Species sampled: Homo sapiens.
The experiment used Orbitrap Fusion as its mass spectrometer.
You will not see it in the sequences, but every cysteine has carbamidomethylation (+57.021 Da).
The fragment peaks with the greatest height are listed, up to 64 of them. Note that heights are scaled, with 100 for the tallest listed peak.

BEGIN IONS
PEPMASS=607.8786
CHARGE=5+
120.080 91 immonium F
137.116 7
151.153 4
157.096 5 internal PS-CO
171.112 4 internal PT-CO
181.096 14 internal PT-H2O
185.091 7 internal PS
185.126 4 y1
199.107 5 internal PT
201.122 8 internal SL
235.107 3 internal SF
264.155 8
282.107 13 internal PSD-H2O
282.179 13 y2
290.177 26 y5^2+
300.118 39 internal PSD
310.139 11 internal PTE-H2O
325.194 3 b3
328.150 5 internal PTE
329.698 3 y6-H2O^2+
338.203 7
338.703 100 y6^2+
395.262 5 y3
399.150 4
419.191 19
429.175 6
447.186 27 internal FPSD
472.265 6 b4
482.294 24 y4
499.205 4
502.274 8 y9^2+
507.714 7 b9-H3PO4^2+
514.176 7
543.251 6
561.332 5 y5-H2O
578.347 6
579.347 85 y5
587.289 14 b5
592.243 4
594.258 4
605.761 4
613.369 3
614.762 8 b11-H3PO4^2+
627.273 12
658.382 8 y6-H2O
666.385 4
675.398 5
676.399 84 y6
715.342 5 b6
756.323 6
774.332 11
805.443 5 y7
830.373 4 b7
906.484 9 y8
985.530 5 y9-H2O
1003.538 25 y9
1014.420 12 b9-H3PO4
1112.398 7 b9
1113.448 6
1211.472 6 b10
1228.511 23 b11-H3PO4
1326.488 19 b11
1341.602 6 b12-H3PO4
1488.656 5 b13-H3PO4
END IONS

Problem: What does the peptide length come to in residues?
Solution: Peptide length = 26 residues.

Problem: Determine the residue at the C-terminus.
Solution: Arginine (R).

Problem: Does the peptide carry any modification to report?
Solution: Yep: a heavy SILAC label on K1, phosphorylation on S8 and a heavy SILAC label on R26.

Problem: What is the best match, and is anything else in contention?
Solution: K(+8.01)TSFDQDS(+79.97)DVDIFPSDFPTEPPSLPR(+10.01)
Conf.: 0.99